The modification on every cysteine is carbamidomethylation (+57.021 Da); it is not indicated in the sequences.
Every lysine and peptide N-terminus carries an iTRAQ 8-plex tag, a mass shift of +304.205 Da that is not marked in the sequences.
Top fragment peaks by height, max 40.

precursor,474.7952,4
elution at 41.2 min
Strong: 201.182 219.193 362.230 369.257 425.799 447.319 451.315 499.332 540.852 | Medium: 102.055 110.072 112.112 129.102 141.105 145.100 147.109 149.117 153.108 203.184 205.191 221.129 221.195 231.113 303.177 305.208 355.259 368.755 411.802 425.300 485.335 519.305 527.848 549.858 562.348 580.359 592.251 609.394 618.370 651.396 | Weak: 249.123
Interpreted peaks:
451.32 y1 +K
580.36 y2 +E
651.40 y3 +A
369.26 b1++ +K
425.80 b2++ +I
499.33 b3++ +F
549.86 b4++ +T
562.35 y2-H2O
540.85 b4-H2O++
221.13 int(FT-CO)
231.11 int(FT-H2O)
249.12 int(FT)
102.06 Imm-E
305.21 tag ion
Proposed peptide: KIFTFAEK
Confidence: very high
Molecular formula: C69[13C]21H146N19[15N]3O21 | Monoisotopic mass: 1895.1648 Da | Cleavages seen: 7 of 7 | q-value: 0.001 | Protein: Tyrosine--tRNA ligase (YARS1, A0A452EL91) | Organism: Capra hircus | Observed mass: 1895.152 Da

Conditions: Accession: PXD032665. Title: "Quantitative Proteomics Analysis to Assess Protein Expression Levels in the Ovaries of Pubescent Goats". The biological material was derived from Capra hircus. Sample details: strain: Anhui white goat; material: ovary; itraq mix: prepubertal and pubertal ovaries. The protease used was trypsin. The mass spectrometer was Q Exactive HF.